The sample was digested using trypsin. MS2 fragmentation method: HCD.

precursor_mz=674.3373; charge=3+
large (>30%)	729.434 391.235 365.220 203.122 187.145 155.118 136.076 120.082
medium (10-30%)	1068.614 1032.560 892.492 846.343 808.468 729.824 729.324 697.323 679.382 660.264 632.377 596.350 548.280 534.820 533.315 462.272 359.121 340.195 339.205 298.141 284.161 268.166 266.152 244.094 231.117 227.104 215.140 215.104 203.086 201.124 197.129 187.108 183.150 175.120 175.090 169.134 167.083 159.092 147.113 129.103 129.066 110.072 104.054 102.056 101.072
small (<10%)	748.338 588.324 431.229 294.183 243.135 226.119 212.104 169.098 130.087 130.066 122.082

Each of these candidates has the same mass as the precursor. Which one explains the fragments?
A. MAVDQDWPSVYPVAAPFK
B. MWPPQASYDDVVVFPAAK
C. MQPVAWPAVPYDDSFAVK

MAVDQDWPSVYPVAAPFK, choice A. Matched b and y ions per candidate: 13 for A, 3 for B and 1 for C.

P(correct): 0.99
Fragment annotation: y1 = 147.113, y2 = 294.183, y3 = 391.235, y4 = 462.272, y5 = 533.315, y6 = 632.377, y7 = 729.434, y7(2+) = 365.220, y8 = 892.492, y11(2+) = 588.324, b2 = 203.086, b6 = 660.264, b7 = 846.343, y1-18 = 129.103, y1-17 = 130.087, a2 = 175.090, int(AP) = 169.098, int(PV-28) = 169.134, int(SV) = 187.108, int(PV) = 197.129, int(VD) = 215.104, int(DQ) = 244.094, int(PSV-18) = 266.152, int(PVA) = 268.166, int(PSV) = 284.161, int(PVAA) = 339.205, int(DQD) = 359.121, int(YPVA) = 431.229, immonium Q = 101.072, immonium M = 104.054, immonium F = 120.082, immonium Y = 136.076, immonium W = 159.092